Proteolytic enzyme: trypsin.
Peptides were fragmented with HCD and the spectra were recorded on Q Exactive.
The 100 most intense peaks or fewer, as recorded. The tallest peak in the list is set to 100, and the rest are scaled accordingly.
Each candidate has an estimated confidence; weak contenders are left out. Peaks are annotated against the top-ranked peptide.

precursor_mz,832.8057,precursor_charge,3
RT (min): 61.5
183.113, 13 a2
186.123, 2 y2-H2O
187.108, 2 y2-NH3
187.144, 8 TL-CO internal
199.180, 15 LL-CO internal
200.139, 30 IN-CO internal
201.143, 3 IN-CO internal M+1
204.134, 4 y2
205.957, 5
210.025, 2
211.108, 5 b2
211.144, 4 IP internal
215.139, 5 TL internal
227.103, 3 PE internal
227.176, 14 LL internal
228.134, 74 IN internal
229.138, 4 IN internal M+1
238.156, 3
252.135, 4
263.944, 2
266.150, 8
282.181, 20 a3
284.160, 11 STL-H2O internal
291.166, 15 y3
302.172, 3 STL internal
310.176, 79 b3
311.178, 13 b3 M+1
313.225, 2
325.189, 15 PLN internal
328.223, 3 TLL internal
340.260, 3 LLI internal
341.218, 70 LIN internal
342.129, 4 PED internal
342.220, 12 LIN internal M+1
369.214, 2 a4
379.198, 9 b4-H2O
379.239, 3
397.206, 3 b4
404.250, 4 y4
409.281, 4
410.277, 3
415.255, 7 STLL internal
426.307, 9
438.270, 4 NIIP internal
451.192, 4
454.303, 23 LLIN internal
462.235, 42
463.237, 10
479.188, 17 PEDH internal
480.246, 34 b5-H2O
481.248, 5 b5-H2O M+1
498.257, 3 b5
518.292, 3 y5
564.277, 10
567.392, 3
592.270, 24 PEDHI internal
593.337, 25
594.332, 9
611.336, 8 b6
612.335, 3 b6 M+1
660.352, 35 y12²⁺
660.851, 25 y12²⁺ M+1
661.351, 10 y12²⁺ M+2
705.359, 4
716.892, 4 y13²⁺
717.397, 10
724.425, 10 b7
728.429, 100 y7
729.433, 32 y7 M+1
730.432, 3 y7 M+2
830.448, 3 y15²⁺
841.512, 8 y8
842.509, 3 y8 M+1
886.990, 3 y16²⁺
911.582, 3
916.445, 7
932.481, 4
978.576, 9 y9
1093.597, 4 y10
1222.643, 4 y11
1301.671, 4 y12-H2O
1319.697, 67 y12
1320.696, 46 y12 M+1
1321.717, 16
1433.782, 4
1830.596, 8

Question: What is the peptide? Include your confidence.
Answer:
1. (pyro)-QVVSTLLINIIPEDHIPLNLSGK [0.99]

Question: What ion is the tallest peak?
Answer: You are looking at y7 at m/z 728.429, which corresponds to the last 7 residues (PLNLSGK), charge 1+.

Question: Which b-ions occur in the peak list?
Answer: b2, b3, b4, b5, b6 and b7.

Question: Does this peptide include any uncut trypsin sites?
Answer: None were missed.

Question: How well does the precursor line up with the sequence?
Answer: Expected m/z 832.8073; deviation -1.9 ppm.